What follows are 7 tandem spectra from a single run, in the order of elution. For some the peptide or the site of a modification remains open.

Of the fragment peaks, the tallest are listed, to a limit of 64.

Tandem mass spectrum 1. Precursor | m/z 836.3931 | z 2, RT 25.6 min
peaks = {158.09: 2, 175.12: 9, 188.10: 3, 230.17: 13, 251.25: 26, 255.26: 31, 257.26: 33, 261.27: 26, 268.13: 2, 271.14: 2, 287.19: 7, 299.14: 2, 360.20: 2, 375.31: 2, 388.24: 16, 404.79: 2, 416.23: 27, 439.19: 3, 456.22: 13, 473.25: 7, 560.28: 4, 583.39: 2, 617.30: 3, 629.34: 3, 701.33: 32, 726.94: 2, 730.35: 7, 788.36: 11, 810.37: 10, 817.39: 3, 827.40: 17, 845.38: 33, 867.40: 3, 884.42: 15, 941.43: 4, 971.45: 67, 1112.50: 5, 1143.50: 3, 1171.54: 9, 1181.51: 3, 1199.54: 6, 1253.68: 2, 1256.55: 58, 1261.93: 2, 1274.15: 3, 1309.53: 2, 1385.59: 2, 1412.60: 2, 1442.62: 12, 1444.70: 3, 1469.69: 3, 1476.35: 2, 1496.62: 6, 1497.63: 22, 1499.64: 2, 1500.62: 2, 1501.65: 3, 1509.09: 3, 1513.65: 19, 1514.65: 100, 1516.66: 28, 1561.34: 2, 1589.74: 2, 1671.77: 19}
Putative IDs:
#1 [TMT6plex]-GEP[Oxidation]GDSGPP[Oxidation]GSP[Oxidation]GQR (highly likely, 90%)
Theoretical neutral mass: 1670.7699 Da
Matched intensity: 53%
Species: Mytilus galloprovincialis
Assignments:
mz,ion
158.09,y1-NH3+
175.12,y1+
230.17,cleaved tag
268.13,int GPP[Oxidation]
287.19,b1+
299.14,int P[Oxidation]GQ
360.20,y3+
388.24,a2+
416.23,b2+
456.22,y4-NH3+
473.25,y4+
560.28,y5+
617.30,y6+
701.33,b5+
730.35,y7+
788.36,b6+
810.37,y8-NH3+
817.39,a7+
827.40,y8+
845.38,b7+
867.40,y9-NH3+
884.42,y9+
971.45,y10+
1112.50,b10+
1143.50,y12+
1171.54,a11+
1199.54,b11+
1256.55,y13+
1385.59,y14+
1671.77,parent+

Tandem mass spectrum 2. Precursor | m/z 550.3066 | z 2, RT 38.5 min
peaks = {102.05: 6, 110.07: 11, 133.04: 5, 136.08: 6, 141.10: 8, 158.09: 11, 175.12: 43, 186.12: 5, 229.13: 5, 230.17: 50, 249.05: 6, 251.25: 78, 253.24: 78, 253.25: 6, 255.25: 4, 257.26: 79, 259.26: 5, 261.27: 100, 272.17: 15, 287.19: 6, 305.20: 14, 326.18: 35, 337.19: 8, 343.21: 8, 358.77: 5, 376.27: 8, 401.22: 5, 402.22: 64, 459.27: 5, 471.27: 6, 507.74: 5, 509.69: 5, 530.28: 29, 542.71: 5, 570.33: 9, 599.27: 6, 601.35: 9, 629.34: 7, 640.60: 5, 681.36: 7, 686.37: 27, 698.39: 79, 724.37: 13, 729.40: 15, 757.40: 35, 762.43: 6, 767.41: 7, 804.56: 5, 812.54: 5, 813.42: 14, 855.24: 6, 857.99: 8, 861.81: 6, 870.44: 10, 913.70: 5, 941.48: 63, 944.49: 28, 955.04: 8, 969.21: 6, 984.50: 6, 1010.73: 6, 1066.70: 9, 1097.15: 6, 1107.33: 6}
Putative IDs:
#1 [TMT6plex]-GN[Deamidated]QVGAPAR (almost certain, 99%)
Theoretical neutral mass: 1098.5985 Da
Matched intensity: 40%
Assignments:
mz,ion
158.09,y1-NH3+
175.12,y1+
229.13,y2-NH3+
230.17,cleaved tag
287.19,b1+
326.18,y3-NH3+
343.21,y3+
402.22,b2+
471.27,y5+
530.28,b3+
570.33,y6+
601.35,a4+
629.34,b4+
681.36,y7-NH3+
686.37,b5+
698.39,y7+
729.40,a6+
757.40,b6+
813.42,y8+

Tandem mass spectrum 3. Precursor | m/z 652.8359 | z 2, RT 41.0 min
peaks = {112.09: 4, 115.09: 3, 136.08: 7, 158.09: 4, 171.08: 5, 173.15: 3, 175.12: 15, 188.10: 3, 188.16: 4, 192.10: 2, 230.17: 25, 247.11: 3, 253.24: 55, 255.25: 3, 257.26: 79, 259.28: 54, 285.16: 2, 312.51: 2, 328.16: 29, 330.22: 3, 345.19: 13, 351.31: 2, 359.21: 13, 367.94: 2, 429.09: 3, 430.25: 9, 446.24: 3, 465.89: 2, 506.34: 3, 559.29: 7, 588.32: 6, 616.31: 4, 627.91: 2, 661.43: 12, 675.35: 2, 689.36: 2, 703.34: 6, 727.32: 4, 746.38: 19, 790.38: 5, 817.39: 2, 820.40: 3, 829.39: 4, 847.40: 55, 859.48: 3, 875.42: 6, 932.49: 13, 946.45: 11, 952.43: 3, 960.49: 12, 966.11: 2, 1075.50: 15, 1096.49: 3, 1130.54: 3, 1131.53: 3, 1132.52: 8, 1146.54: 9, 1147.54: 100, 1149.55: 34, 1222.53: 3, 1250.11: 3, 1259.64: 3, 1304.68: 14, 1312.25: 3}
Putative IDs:
#1 [TMT6plex]-EAEGSSGIP[Oxidation]GR (more likely than not, 75%)
Assignments:
mz,ion
112.09,Imm-R-NH3
158.09,y1-NH3+
175.12,y1+
230.17,cleaved tag
328.16,y3-NH3+
345.19,y3+
359.21,b1+
430.25,b2+
559.29,b3+
588.32,a4+
616.31,b4+
675.35,a5+
689.36,y7+
703.34,b5+
746.38,y8+
790.38,b6+
829.39,b7-H2O+
847.40,b7+
875.42,y9+
932.49,a8+
946.45,y10+
960.49,b8+
1130.54,b10+

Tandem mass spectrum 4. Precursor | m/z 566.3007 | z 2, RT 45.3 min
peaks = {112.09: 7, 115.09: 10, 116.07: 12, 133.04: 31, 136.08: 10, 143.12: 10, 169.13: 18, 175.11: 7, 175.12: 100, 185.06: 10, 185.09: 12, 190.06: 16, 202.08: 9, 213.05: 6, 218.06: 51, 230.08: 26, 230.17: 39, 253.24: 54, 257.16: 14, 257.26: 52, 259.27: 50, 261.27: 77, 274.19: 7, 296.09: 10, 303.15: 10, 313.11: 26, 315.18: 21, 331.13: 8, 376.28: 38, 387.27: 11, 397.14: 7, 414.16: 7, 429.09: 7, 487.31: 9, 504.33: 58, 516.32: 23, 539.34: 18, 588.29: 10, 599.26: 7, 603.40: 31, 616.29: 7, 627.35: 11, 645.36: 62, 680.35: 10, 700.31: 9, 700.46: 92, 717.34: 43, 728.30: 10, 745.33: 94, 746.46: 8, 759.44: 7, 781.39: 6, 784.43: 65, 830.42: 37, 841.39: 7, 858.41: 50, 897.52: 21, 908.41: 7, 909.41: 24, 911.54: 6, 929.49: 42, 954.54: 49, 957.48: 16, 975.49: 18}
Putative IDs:
#1 C[Carbamidomethyl]GIREELVR (almost certain, 99%)
Theoretical neutral mass: 1130.5866 Da
Matched intensity: 49%
Species: Mytilus galloprovincialis
Assignments:
mz,ion
112.09,Imm-R-NH3
133.04,a1+
175.12,y1+
190.06,a2+
218.06,b2+
257.16,y2-NH3+
274.19,y2+
303.15,a3+
387.27,y3+
516.32,y4+
588.29,a5+
599.26,b5-NH3+
616.29,b5+
627.35,y5-H2O+
645.36,y5+
717.34,a6+
728.30,b6-NH3+
745.33,b6+
784.43,y6-NH3+
830.42,a7+
841.39,b7-NH3+
858.41,b7+
897.52,y7-NH3+
929.49,a8+
954.54,y8-NH3+
957.48,b8+

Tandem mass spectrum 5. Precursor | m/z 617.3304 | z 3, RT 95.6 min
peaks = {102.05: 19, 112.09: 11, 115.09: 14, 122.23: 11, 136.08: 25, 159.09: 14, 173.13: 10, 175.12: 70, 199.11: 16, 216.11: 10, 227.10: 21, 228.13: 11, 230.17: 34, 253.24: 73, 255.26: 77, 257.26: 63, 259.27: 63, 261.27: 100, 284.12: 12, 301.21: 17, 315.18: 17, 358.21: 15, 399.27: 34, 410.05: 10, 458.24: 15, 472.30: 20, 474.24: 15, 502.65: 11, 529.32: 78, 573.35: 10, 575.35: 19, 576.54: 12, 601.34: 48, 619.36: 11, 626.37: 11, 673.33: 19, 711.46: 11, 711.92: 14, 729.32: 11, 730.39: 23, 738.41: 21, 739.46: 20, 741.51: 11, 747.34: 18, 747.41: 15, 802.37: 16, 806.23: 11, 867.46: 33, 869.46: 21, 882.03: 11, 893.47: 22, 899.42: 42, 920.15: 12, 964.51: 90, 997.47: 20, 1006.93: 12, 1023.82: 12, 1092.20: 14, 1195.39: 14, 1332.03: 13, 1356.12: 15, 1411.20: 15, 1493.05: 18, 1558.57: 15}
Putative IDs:
#1 [TMT6plex]-AVEPLNPPEGSAPGER with an M+1 precursor (almost certain, 99%)
Theoretical neutral mass: 1847.9580 Da
Matched intensity: 23%
Species: Mytilus galloprovincialis
Assignments:
mz,ion
102.05,Imm-E
112.09,Imm-R-NH3
175.12,y1+
230.17,cleaved tag
301.21,b1+
458.24,y4+
529.32,b3+
626.37,b4+
673.33,y7+
711.46,a5+
739.46,b5+
802.37,y8+
899.42,y9+

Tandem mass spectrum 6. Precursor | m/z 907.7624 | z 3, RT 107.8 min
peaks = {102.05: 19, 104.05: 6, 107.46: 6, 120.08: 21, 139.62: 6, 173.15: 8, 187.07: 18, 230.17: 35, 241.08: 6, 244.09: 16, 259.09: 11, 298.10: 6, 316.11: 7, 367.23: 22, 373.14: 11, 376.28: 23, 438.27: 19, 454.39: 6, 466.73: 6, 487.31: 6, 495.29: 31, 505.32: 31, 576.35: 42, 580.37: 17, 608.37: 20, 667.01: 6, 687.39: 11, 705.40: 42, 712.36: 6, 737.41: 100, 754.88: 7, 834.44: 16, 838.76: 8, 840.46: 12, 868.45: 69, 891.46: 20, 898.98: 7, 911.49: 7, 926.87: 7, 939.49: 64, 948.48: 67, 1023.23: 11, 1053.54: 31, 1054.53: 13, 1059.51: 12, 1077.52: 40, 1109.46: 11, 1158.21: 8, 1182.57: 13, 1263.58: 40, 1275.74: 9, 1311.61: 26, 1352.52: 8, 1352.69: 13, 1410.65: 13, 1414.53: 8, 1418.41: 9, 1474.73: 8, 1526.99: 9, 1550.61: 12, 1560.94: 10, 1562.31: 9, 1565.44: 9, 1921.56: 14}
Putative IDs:
#1 [TMT6plex]-HAGIEMANEEFGEEGGEEAEK[TMT6plex] (more likely than not, 75%)
Assignments:
mz,ion
102.05,Imm-E
104.05,Imm-M
120.08,Imm-F
187.07,int GE
230.17,cleaved tag
241.08,int EE-H2O
244.09,int NE
259.09,int EE
298.10,int GEE-H2O
316.11,int GEE
367.23,b1+
373.14,int NEE
376.28,y1+
438.27,b2+
487.31,y2-H2O+
495.29,b3+
505.32,y2+
576.35,y3+
580.37,a4+
608.37,b4+
687.39,y4-H2O+
705.40,y4+
737.41,b5+
834.44,y5+
840.46,a6+
868.45,b6+
891.46,y6+
911.49,a7+
939.49,b7+
948.48,y7+
1053.54,b8+
1059.51,y8-H2O+
1077.52,y8+
1182.57,b9+
1263.58,y10+
1311.61,b10+
1410.65,y11+

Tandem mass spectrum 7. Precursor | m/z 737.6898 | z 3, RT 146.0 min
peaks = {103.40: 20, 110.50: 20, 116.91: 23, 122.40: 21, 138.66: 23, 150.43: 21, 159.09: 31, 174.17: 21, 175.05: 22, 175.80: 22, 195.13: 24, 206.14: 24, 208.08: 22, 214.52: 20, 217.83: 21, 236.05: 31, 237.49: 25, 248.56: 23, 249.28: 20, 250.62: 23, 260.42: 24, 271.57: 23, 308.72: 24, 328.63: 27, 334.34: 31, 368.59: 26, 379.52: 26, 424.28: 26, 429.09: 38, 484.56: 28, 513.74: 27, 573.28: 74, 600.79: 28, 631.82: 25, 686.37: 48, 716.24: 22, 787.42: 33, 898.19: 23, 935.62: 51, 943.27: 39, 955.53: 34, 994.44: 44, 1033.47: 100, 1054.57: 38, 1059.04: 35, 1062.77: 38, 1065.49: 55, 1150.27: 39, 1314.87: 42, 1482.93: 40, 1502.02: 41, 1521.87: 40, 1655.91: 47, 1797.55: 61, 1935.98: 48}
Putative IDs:
#1 [TMT6plex]-NNN[Deamidated]LTMDLANANVEYER (less likely, 35%)
#2 [TMT6plex]-N[Deamidated]NNLTMDLANANVEYER (less likely, 25%)
#3 [TMT6plex]-NN[Deamidated]NLTMDLANANVEYER (less likely, 25%)
These differ only in where the modification sits.
Species: Mytilus galloprovincialis
Assignments, taking the likeliest candidate:
mz,ion
573.28,b3+
686.37,b4+
787.42,b5+
994.44,y8+
1033.47,b7+
1065.49,y9+

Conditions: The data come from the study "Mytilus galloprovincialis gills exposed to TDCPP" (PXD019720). The material is from Mytilus galloprovincialis. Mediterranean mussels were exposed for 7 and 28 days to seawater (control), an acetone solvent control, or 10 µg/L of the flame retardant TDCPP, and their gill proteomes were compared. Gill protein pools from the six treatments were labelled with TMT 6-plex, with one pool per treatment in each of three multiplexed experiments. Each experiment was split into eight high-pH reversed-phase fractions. Recorded for this sample: run type: fraction series; material: gills; mixed conditions: control, solvent control (acetone) and TDCPP 10 µg/L at 7 and 28 days; extract: high pH reversed-phase peptide fraction; fraction: fraction 1. Proteins were cut into peptides with trypsin. The peptides were measured on LTQ Orbitrap Elite.